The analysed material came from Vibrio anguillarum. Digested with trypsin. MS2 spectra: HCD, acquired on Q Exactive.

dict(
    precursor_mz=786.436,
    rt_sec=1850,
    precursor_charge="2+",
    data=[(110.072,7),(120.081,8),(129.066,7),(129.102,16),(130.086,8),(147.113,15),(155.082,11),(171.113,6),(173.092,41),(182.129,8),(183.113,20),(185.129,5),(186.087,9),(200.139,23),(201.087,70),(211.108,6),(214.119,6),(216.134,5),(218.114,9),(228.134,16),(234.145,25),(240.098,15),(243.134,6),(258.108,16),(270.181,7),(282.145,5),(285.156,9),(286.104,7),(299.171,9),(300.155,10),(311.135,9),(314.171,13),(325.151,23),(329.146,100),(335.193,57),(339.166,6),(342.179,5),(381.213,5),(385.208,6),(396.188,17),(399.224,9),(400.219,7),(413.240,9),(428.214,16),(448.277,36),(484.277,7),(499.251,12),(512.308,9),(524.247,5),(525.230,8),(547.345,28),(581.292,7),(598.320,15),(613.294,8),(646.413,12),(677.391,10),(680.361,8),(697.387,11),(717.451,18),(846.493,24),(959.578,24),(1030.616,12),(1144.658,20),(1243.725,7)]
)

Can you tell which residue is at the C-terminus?
Lysine (K)

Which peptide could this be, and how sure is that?
AEQVNALEAVVITSK (99%)

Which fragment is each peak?
- y1-H2O, 129.102
- y1-NH3, 130.086
- y1, 147.113
- int. AV, 171.113
- a2, 173.092
- int. AL, 185.129
- int. NA, 186.087
- int. QV-CO, 200.139
- b2, 201.087
- int. VN, 214.119
- y2-H2O, 216.134
- int. QV, 228.134
- y2, 234.145
- int. EQ-H2O, 240.098
- int. LE, 243.134
- int. EQ, 258.108
- int. AVV, 270.181
- int. EAV-H2O, 282.145
- int. VNA, 285.156
- int. NAL, 299.171
- int. EAV, 300.155
- b3-H2O, 311.135
- int. ALE, 314.171
- b3, 329.146
- y3, 335.193
- int. QVN, 342.179
- int. ALEA, 385.208
- int. EAVV, 399.224
- a4, 400.219
- int. LEAV, 413.240
- b4, 428.214
- y4, 448.277
- b5-H2O, 524.247
- b5-NH3, 525.230
- y5, 547.345
- b6, 613.294
- y6, 646.413
- y13-H2O 2+, 677.391
- y7, 717.451
- y8, 846.493
- y9, 959.578
- y10, 1030.616
- y11, 1144.658
- y12, 1243.725

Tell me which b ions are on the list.
b2, b3, b4 and b6.